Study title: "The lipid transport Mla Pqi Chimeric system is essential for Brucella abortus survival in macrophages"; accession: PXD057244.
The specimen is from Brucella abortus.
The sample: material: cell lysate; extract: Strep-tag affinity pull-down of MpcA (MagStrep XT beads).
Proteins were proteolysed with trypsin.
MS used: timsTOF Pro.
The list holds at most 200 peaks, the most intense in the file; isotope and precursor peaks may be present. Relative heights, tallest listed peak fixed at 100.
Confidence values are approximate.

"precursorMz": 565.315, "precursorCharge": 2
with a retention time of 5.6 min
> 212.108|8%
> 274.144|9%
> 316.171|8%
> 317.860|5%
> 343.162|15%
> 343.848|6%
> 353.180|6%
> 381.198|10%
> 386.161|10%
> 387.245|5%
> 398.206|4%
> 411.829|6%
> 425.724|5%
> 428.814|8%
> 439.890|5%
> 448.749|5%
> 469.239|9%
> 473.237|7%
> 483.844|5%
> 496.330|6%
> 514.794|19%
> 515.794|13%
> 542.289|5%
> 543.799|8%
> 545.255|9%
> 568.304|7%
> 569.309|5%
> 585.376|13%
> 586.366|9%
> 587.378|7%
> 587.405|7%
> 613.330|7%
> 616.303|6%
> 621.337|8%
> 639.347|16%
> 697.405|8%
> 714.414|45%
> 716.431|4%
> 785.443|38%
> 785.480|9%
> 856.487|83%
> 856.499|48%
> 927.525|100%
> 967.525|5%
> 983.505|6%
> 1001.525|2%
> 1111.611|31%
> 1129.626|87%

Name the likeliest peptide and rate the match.
1) TTAAAEAKPAAK	99%

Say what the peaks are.
* 927.525 = y10
* 1129.626 = parent
* 856.487 = y9
* 714.414 = y7
* 785.443 = y8
* 514.794 = y11(2+)
* 343.162 = internal AAAE
* 585.376 = y6
* 274.144 = b3
* 545.255 = b6
* 616.303 = b7
* 983.505 = b11
* 398.206 = b5-H2O

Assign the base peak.
Ion y10 is the peak at m/z 927.525: the last 10 residues (AAAEAKPAAK), charge 1+.

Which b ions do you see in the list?
b3, b6, b7 and b11.